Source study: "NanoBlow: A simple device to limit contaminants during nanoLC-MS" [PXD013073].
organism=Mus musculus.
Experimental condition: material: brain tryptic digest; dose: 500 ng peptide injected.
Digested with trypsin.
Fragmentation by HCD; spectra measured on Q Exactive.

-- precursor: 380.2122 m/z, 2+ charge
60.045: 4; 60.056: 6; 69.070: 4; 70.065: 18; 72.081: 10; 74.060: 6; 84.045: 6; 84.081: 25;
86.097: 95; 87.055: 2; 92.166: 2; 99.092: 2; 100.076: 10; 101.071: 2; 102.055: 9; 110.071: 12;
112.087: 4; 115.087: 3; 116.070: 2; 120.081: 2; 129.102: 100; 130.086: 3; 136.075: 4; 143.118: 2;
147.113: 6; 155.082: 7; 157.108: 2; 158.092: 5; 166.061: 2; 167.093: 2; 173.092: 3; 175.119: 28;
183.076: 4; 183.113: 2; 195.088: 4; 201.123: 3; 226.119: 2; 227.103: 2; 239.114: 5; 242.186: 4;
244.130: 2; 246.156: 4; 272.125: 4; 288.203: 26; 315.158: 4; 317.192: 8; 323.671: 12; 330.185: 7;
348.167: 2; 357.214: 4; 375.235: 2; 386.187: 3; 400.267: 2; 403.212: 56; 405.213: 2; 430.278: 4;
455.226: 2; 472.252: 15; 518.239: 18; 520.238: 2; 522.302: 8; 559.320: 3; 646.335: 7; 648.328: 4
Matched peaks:
60.045: Imm-S
86.097: Imm-L/I
87.055: Imm-N
112.087: Imm-R-NH3
157.108: y1-H2O
158.092: y1-NH3
175.119: y1
183.113: b2-H2O
201.123: b2
315.158: y6-NH3²⁺
323.671: y6²⁺
403.212: y4
646.335: y6
Suggested sequence: LSRNGGR
Assignment confidence: 60%
Other possibilities: another sequence or form [40%]